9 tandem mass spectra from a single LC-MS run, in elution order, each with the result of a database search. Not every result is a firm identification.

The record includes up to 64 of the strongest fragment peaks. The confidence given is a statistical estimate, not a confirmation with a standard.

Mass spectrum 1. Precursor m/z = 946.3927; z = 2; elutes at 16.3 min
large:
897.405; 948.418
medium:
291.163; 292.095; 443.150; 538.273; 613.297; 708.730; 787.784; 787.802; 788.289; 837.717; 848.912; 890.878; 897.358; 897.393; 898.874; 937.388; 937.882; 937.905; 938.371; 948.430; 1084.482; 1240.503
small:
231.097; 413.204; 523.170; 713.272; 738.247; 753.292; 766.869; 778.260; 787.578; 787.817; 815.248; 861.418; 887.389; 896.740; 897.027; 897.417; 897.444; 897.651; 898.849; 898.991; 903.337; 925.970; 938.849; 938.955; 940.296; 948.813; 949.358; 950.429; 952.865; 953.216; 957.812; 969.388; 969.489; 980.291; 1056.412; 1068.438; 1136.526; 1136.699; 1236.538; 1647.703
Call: TEQSLAGPKGS[Phospho]PSES[Phospho]EK
Posterior probability: 50%
Alternatives: TEQSLAGPKGSPS[Phospho]ES[Phospho]EK, 25%; TEQSLAGPKGS[Phospho]PS[Phospho]ESEK, 10%
Measured neutral mass: 1890.771 Da
Assigned peaks under the best match:
231.10: b(2)
443.15: y(3)
897.41: prec-H3PO4++
937.39: prec-H2O++
937.88: prec-NH3++
969.49: b(10)
980.29: y(8)
1647.70: b(16)-H3PO4

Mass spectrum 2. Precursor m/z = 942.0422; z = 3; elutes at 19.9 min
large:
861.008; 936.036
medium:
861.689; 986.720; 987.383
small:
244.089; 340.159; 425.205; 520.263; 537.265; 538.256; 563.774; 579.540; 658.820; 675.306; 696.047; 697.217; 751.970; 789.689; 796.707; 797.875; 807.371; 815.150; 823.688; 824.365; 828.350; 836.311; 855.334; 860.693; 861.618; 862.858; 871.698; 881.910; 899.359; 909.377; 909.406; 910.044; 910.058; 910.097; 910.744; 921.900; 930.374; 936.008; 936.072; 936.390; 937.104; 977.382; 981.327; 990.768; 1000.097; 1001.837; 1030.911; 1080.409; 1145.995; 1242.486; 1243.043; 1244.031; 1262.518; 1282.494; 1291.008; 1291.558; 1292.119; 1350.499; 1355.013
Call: ENPPVEDS[Phospho]S[Phospho]DEDDKRNQGNLYDK
Posterior probability: 85%
Alternatives: none close
Calculated mass: 2823.0910 Da
Error: +4.9 ppm
Cleavages seen: 5 of 22
Measured neutral mass: 2823.105 Da
Assigned peaks:
244.09: b(2)
425.21: y(3)
537.27: b(5)
797.88: y(13)++
861.01: y(21)+++
909.38: prec-H3PO4+++
930.37: y(15)-NH3++
936.04: prec-H2O+++
1030.91: y(17)-H3PO4++
1242.49: y(20)++
1282.49: y(21)-NH3++
1291.01: y(21)++

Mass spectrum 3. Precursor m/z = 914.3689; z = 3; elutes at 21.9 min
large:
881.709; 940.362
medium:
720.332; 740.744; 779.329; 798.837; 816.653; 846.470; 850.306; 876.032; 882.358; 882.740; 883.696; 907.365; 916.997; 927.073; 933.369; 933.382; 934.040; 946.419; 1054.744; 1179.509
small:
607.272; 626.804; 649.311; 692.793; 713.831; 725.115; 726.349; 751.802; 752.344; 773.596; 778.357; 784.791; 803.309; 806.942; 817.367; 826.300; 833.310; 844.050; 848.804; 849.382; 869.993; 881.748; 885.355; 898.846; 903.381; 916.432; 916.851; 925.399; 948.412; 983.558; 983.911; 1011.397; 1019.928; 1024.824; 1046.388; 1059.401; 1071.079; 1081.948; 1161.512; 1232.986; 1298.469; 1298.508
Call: RC[Carbamidomethyl]QTAEADS[Phospho]ESDHEVPEPESEMK
Posterior probability: 25%
Alternatives: RC[Carbamidomethyl]QTAEADSES[Phospho]DHEVPEPESEMK, 20%; RC[Carbamidomethyl]QT[Phospho]AEADSESDHEVPEPESEMK, 10%
Measured neutral mass: 2740.085 Da
Assigned peaks under the best match:
713.83: y(12)++
720.33: y(6)
817.37: b(7)
848.80: b(14)++
849.38: y(7)
881.71: prec-H3PO4+++
946.42: y(8)
1011.40: b(17)++
1298.47: b(11)-NH3

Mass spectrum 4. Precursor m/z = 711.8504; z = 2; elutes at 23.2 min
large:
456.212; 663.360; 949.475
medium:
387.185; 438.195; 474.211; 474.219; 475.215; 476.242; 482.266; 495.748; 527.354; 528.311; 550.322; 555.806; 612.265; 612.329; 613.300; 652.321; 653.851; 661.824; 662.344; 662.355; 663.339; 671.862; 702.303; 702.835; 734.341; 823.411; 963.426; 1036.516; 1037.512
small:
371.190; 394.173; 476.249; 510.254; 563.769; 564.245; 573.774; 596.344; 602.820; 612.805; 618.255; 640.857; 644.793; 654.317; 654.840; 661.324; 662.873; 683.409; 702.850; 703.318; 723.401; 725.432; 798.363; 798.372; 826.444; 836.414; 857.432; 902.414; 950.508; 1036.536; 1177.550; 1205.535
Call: TPTSSPASS[Phospho]PLVAK
Posterior probability: 60%
Alternatives: TPTSSPAS[Phospho]SPLVAK, 35%
Measured neutral mass: 1421.686 Da
Assigned peaks under the best match:
387.19: b(4)
456.21: b(5)-H2O
474.22: b(5)
510.25: y(10)-NH3++
527.35: y(5)
612.33: y(13)-H3PO4++
612.81: y(12)++
652.32: y(13)-H2O++
661.32: y(13)++
683.41: y(7)-H3PO4
702.84: prec-H2O++
798.36: b(9)-H3PO4
949.48: y(9)
1036.52: y(10)
1037.51: y(10) M+1
1177.55: a(12)
1205.54: b(12)

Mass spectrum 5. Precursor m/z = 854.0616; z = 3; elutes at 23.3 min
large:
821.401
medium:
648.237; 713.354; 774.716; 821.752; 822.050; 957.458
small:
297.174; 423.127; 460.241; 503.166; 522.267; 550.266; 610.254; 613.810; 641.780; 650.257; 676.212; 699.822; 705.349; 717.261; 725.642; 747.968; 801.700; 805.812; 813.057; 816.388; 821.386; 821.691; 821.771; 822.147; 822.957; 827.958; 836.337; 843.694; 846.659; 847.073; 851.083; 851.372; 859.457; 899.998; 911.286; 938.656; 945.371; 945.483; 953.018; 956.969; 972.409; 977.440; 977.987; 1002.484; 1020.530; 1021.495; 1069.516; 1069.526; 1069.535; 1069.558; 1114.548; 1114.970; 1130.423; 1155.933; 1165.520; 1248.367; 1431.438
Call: ASPS[Phospho]PQPSSQPLQIHRQT[Phospho]PESK
Posterior probability: 25%
Alternatives: AS[Phospho]PSPQPSSQPLQIHRQT[Phospho]PESK, 20%
Measured neutral mass: 2559.163 Da
Assigned peaks under the best match:
423.13: b(4)
460.24: y(4)
550.27: b(6)-H3PO4
648.24: b(6)
821.39: b(9)-H3PO4
821.40: y(13)++
859.46: y(15)-H3PO4++
956.97: y(16)++
1020.53: y(18)-H3PO4++
1069.53: y(18)++

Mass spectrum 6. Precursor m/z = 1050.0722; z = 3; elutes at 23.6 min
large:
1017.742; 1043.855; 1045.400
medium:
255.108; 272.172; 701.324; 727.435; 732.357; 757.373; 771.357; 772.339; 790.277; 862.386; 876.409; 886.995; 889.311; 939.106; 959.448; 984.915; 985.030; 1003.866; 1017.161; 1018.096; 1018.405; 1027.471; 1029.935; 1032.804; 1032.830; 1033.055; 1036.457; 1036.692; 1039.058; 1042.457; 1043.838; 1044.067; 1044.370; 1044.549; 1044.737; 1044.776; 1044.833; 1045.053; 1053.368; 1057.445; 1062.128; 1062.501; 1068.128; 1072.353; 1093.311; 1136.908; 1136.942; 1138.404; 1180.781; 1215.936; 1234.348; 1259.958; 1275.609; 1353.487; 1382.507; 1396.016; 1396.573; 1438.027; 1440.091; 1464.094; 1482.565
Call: ANSIGSTSASSVPNTDDEDS[Phospho]DY[Phospho]HQEAYK
Posterior probability: 20%
Alternatives: ANSIGSTSASSVPNT[Phospho]DDEDSDY[Phospho]HQEAYK, 10%; ANSIGSTSASSVPNTDDEDS[Phospho]DYHQEAY[Phospho]K, 10%; ANSIGSTSASSVPNTDDEDSDY[Phospho]HQEAY[Phospho]K, 5%
Measured neutral mass: 3147.195 Da
Assigned peaks under the best match:
255.11: b(3)-H2O
757.37: y(6)-H2O
771.36: b(9)-H2O
772.34: b(9)-NH3
876.41: b(10)
889.31: y(14)-H3PO4++
1018.41: y(7)
1043.86: y(16)++
1044.07: prec-H2O+++
1062.50: b(12)
1136.91: y(18)++
1215.94: y(20)++
1353.49: y(23)++

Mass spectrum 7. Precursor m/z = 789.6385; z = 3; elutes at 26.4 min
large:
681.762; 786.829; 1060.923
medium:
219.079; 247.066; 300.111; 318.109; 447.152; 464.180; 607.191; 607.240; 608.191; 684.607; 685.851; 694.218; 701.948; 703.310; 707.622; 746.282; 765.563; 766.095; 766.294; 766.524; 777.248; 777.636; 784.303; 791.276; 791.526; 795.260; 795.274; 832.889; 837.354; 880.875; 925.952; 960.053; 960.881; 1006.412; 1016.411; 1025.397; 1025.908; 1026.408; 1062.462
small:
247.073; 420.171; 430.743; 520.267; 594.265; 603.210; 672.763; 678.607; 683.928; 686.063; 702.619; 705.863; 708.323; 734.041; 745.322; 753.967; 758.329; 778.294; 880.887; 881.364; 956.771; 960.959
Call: DMAEC[Carbamidomethyl]STPLPEDC[Carbamidomethyl]SPTHS[Phospho]PR
Posterior probability: 45%
Alternatives: DMAEC[Carbamidomethyl]STPLPEDC[Carbamidomethyl]S[Phospho]PTHSPR, 35%; DMAEC[Carbamidomethyl]STPLPEDC[Carbamidomethyl]SPT[Phospho]HSPR, 10%
Measured neutral mass: 2365.894 Da
Assigned peaks under the best match:
219.08: a(2)
247.07: b(2)
318.11: b(3)
447.15: b(4)
607.19: b(5)
672.76: y(11)-H2O++
681.76: y(11)++
694.22: b(6)
707.62: y(18)+++
777.25: b(7)-H2O
786.83: y(13)++
795.26: b(7)
837.35: y(14)++
880.88: y(15)++
960.88: y(16)++
1016.41: y(17)-H2O++
1025.40: y(17)++
1060.92: y(18)++

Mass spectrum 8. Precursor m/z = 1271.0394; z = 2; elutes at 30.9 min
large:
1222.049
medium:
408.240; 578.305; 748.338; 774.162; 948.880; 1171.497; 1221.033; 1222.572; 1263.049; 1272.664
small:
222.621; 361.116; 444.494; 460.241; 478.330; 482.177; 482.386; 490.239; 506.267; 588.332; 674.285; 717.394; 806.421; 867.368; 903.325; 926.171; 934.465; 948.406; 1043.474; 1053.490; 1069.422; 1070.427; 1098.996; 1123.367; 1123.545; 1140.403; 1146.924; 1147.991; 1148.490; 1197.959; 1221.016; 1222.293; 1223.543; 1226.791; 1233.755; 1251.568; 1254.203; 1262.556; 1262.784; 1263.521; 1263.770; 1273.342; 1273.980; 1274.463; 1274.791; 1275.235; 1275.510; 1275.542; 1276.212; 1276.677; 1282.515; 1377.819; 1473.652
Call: RVIS[Phospho]DSESDIGGS[Phospho]DVEFKPDTK
Posterior probability: 30%
Alternatives: RVISDS[Phospho]ESDIGGS[Phospho]DVEFKPDTK, 15%; RVISDSES[Phospho]DIGGS[Phospho]DVEFKPDTK, 5%
Measured neutral mass: 2540.064 Da
Assigned peaks under the best match:
460.24: y(4)
588.33: y(5)
717.39: y(6)-H2O
867.37: b(7)
1069.42: b(9)
1070.43: b(9) M+1
1222.05: prec-H3PO4++

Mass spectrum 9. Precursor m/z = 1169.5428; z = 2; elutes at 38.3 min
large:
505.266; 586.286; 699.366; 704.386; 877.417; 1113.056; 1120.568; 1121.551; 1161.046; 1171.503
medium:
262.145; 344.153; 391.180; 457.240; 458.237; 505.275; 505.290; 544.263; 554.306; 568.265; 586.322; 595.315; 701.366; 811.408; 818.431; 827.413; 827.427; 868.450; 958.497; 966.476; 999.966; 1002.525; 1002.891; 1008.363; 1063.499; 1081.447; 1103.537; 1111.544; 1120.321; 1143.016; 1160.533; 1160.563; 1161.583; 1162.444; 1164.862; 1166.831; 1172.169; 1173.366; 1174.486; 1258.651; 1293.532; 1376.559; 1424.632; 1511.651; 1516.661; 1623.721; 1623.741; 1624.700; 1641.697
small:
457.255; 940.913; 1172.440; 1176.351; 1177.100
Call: NTQIELQSS[Phospho]PDVQNSLLEDK
Posterior probability: 75%
Alternatives: NTQIELQS[Phospho]SPDVQNSLLEDK, 25%
Measured neutral mass: 2337.071 Da
Assigned peaks under the best match:
262.15: y(2)
344.15: b(3)
391.18: y(3)
457.24: b(4)
568.27: b(5)-H2O
586.29: b(5)
699.37: b(6)
704.39: y(6)
818.43: y(7)
827.43: b(7)
1081.45: b(9)
1103.54: y(19)-H2O++
1120.57: prec-H3PO4++
1160.53: prec-H2O++
1160.56: y(10)
1161.05: prec-NH3++
1293.53: b(11)
1424.63: y(12)
1511.65: y(13)
1623.74: b(15)-H3PO4

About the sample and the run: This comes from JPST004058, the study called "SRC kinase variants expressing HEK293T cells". Sample organism: Homo sapiens. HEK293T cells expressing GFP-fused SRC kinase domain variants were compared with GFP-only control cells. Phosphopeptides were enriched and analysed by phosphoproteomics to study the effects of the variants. Recorded for this sample: strain: HEK293T; material: cell lysate; extract: TiO2 phosphopeptide enrichment; genotype: GFP only (control). The proteins were cleaved with trypsin.